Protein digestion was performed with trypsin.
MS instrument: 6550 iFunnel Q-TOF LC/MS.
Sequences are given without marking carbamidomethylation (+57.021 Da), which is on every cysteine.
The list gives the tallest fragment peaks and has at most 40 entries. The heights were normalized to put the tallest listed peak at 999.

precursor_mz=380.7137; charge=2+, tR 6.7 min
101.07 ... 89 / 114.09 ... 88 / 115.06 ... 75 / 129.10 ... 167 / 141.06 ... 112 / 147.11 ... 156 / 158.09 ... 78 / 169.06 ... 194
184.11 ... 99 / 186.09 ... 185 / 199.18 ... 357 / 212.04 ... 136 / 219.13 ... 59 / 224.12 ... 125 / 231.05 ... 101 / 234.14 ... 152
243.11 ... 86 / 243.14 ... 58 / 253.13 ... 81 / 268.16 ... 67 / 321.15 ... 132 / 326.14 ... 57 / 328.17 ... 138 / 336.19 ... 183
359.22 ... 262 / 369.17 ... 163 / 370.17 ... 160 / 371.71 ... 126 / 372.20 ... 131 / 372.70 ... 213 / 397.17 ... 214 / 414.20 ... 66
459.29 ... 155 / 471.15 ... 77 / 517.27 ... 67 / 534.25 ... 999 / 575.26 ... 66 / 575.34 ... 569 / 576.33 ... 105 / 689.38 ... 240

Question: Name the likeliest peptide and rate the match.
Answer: ANEVISK (confidence 98%)

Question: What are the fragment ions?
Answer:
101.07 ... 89 none / 114.09 ... 88 none / 115.06 ... 75 none / 129.10 ... 167 y1-H2O / 141.06 ... 112 none / 147.11 ... 156 y1 / 158.09 ... 78 a2 / 169.06 ... 194 b2-NH3
184.11 ... 99 none / 186.09 ... 185 b2 / 199.18 ... 357 none / 212.04 ... 136 none / 219.13 ... 59 none / 224.12 ... 125 none / 231.05 ... 101 none / 234.14 ... 152 y2
243.11 ... 86 none / 243.14 ... 58 none / 253.13 ... 81 none / 268.16 ... 67 none / 321.15 ... 132 none / 326.14 ... 57 none / 328.17 ... 138 none / 336.19 ... 183 y6-H2O++
359.22 ... 262 none / 369.17 ... 163 none / 370.17 ... 160 none / 371.71 ... 126 parent-H2O++ / 372.20 ... 131 parent-NH3++ / 372.70 ... 213 none / 397.17 ... 214 b4-NH3 / 414.20 ... 66 b4
459.29 ... 155 none / 471.15 ... 77 none / 517.27 ... 67 none / 534.25 ... 999 none / 575.26 ... 66 none / 575.34 ... 569 y5 / 576.33 ... 105 none / 689.38 ... 240 y6

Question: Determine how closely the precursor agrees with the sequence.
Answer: Since the calculated m/z is 380.7136, the error works out to +0.2 ppm.

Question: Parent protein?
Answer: T-complex protein 1 subunit theta (CCT8, P50990), residues 460 to 466.